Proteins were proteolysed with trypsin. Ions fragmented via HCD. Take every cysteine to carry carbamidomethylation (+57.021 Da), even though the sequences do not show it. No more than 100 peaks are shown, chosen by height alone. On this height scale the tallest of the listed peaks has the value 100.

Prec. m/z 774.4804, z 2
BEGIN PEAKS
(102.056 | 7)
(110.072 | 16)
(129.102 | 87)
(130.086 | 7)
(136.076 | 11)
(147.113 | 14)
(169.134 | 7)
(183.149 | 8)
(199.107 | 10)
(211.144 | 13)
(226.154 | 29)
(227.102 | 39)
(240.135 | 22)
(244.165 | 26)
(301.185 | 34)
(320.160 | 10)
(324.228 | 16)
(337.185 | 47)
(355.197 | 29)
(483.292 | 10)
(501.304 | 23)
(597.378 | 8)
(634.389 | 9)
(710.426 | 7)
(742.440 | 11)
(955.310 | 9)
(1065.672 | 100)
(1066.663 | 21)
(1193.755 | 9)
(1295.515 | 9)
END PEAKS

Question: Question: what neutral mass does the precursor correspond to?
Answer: The expression (m/z − 1.00728) × 2 evaluates to 1546.946 Da.

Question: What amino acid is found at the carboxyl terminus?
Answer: It is lysine (K).

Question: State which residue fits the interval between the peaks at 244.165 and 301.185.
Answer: The difference is 57.020, which corresponds to glycine (G), residue mass 57.021.

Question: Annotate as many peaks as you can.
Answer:
ion	m/z
y(1)	147.113
y(2)	244.165
y(3)	301.185
y(5)	501.304
y(7)	742.440
y(10)	1065.672
y(11)	1193.755
y(11)++	597.378
y(13)++	710.426
b(2)	226.154
b(3)	355.197
b(4)	483.292
y(1)-H2O	129.102
y(1)-NH3	130.086
b(3)-H2O	337.185
int. PL-CO	183.149
int. PE-CO	199.107
int. PL	211.144
int. PE	227.102
int. PLI	324.228
imm. E	102.056

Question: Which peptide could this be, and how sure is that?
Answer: KPEKPLILQSLGPK [firm, 99%]